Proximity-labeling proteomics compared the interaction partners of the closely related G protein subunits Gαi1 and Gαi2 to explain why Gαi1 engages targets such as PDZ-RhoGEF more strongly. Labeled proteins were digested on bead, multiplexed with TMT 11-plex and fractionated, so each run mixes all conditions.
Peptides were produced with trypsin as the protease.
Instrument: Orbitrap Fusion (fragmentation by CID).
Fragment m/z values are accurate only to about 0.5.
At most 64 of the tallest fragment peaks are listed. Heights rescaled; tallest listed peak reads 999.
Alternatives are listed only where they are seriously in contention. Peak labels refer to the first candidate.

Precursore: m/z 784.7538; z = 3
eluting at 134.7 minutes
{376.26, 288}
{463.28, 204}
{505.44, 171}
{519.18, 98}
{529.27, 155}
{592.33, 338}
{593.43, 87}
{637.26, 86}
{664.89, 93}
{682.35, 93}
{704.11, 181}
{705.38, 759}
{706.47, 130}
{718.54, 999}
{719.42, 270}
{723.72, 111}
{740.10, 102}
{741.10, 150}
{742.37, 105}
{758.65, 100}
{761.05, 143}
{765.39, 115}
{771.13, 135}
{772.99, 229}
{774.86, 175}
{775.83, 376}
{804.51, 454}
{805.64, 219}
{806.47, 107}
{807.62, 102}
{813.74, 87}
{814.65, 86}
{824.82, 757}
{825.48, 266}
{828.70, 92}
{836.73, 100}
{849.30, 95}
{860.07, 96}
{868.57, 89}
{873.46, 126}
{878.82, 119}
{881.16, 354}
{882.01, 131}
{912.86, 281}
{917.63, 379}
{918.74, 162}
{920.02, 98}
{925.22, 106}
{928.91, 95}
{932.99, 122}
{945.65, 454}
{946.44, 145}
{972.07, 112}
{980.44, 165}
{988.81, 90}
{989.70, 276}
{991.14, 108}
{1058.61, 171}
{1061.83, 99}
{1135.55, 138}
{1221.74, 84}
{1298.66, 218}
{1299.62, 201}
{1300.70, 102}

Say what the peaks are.
376.26 y(1) | 463.28 y(2) | 592.33 y(3) | 705.38 y(4) | 804.51 y(5) | 917.63 y(6) | 529.27 b(3) | 873.46 b(7) | 1135.55 b(9) | 1298.66 b(10) | 718.54 b(11) 2+ | 774.86 b(12) 2+ | 824.82 b(13) 2+ | 881.16 b(14) 2+ | 945.65 b(15) 2+ | 593.43 y(3) M+1 | 706.47 y(4) M+1 | 805.64 y(5) M+1 | 918.74 y(6) M+1 | 1299.62 b(10) M+1

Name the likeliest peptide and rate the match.
1. (+229.16)-SPDGASEYVYHLVIESK(+229.16) | very strong

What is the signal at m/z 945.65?
Peak m/z 945.65 -> b(15) 2+: the first 15 residues (SPDGASEYVYHLVIE), charge 2+.

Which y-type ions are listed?
y1, y2, y3, y4, y5 and y6.